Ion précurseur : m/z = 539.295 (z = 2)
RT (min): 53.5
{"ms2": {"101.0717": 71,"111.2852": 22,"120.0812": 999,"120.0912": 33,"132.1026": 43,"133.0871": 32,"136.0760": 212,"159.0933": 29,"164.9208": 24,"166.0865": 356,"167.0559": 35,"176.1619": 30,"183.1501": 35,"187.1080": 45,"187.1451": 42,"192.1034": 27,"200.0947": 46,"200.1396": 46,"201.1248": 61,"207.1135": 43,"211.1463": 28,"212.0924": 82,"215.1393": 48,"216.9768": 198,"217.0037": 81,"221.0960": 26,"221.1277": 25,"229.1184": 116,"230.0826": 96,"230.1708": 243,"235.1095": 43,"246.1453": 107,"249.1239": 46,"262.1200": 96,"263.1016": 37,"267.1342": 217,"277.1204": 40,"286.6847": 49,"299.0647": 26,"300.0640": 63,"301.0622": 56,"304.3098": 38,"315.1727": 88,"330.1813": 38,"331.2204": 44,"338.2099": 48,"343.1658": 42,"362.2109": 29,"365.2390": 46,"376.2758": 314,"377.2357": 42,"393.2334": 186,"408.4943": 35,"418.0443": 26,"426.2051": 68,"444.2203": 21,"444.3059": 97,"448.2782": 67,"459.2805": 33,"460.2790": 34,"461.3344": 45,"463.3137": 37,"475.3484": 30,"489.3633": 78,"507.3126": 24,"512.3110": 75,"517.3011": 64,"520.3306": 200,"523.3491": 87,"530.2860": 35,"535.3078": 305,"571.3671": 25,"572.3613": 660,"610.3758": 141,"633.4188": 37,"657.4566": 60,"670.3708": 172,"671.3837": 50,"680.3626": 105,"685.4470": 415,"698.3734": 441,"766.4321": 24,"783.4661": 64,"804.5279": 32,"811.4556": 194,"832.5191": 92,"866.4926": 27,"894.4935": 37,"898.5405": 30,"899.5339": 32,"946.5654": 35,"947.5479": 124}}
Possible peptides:
- (tmt)-FASYLTF 98%
Modified residues: a TMT 6/10/11-plex tag on the N-terminus; Theoretical neutral mass: 1076.5745 Da; Matched intensity: 39%; Backbone bonds with an ion: 6 of 6; Taxon: Rattus norvegicus; Precursor neutral mass: 1076.575 Da; Specificity: one end was not made by the enzyme; Residues whose order the peaks leave open: none
Identified fragments: 120.08 = Imm-F, 698.37 = b4, 166.09 = y1, 535.31 = b3, 230.17 = cleaved tag, 267.13 = y2, 136.08 = Imm-Y, 811.46 = b5, 680.36 = b4-H2O, 448.28 = b2, 517.30 = b3-H2O, 783.47 = a5, 249.12 = y2-H2O, 377.24 = b1, 894.49 = b6-H2O, 530.29 = precursor-H2O++, 362.21 = y3-H2O, 507.31 = a3

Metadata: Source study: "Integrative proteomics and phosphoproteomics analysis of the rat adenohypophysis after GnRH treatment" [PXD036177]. The analysed material came from Rattus norvegicus. Conditions of this sample: material: adenohypophysis; multiplexed conditions: negative control and GnRH (gonadorelin) treated. The digestion used trypsin. Measured on Q Exactive HF (HCD).